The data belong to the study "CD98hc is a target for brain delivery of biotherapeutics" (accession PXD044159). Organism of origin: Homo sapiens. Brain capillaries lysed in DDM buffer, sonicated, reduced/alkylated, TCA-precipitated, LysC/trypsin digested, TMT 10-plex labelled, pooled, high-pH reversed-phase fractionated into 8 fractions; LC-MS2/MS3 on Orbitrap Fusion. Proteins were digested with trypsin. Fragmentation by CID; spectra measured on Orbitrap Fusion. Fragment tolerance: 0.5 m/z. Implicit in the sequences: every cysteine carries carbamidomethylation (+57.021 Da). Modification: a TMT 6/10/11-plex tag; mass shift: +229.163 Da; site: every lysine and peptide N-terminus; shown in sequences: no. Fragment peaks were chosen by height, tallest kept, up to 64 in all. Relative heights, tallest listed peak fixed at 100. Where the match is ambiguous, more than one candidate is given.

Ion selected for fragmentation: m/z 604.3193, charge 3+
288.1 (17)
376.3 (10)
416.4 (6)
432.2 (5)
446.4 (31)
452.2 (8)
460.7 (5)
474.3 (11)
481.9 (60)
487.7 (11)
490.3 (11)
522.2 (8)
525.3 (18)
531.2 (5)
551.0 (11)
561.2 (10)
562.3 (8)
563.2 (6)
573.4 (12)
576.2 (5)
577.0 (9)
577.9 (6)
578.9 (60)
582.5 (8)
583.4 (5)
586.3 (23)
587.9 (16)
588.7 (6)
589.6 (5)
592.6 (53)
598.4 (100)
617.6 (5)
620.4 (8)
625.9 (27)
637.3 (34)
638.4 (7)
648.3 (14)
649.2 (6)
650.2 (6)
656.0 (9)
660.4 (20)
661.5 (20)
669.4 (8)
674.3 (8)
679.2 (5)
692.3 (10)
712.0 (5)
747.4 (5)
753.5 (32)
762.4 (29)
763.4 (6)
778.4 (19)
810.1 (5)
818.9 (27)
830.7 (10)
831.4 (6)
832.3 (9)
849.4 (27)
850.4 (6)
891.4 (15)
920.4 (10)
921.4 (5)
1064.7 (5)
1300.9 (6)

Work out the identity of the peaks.
y2 (288.1), b6^2+ (446.4), y8^2+ (460.7), y3 (474.3), b7^2+ (481.9), b8^2+ (525.3), y4 (561.2), b9-18^2+ (573.4), b9^2+ (582.5), precursor-18^3+ (598.4), b10^2+ (625.9), y5 (648.3), y5 isotope (649.2), b3 (650.2), b11-18^2+ (660.4), b11^2+ (669.4), b12-18^2+ (753.5), y6 or b12^2+ (762.4), b5 (778.4), b13-18^2+ (810.1), b13^2+ (818.9), y7-18 (831.4), y7-17 (832.3), y7 (849.4), y7 isotope (850.4), b6 (891.4), y8 (920.4), y8 isotope (921.4)

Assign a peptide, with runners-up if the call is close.
WFSAGLASNSSWLR - almost certain, 99%

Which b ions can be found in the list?
b3, b5, b6, b7, b8, b9, b10, b11 and b13.